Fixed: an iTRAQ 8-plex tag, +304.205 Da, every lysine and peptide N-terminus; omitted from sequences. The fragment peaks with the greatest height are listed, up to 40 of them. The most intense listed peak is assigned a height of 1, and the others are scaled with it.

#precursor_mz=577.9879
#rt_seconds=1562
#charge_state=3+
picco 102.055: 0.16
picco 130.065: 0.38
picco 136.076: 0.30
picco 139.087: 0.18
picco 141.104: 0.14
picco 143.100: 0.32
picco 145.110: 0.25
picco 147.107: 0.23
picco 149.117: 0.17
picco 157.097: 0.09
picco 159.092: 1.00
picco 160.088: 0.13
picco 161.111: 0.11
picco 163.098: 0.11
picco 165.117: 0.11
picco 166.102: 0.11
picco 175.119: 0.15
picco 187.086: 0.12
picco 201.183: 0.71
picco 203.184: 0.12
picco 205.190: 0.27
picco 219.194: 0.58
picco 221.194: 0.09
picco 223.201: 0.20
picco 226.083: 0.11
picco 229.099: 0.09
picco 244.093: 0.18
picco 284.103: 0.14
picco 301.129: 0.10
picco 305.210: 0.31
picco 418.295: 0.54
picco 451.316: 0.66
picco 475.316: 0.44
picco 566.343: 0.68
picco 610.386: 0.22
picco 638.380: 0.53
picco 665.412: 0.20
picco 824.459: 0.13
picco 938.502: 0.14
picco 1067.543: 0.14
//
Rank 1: IGYWNEVDK
ID confidence: 99%
Modifications: only the fixed ones
Calculated monoisotopic mass: 1730.9453 Da
Mass error: -2.0 ppm
Backbone bonds with an ion: 8 of 8
Neutral mass: 1730.942 Da
Order not shown by the fragments: none
Fragment assignments: 451.316 is y1 +K; 566.343 is y2 +D; 665.412 is y3 +V; 418.295 is b1 +I; 475.316 is b2 +G; 638.380 is b3 +Y; 824.459 is b4 +W; 938.502 is b5 +N; 1067.543 is b6 +E; 610.386 is a3; 226.083 is internal-NE-18; 244.093 is internal-NE; 301.129 is internal-WN; 102.055 is imm. E; 136.076 is imm. Y; 159.092 is imm. W; 305.210 is intact tag

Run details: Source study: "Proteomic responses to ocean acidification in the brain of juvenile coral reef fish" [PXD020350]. In terms of species, the sample is from Acanthochromis polyacanthus. The sample: material: whole brain; time: juvenile, 5 weeks old; extract: protein, tryptic peptides, SCX fractionated; mixed channels: control and elevated CO2 (short-term, long-term, inter-generational) for sensitive and tolerant parental phenotypes. The protein sample was treated with trypsin for digestion. Measured on Q Exactive HF.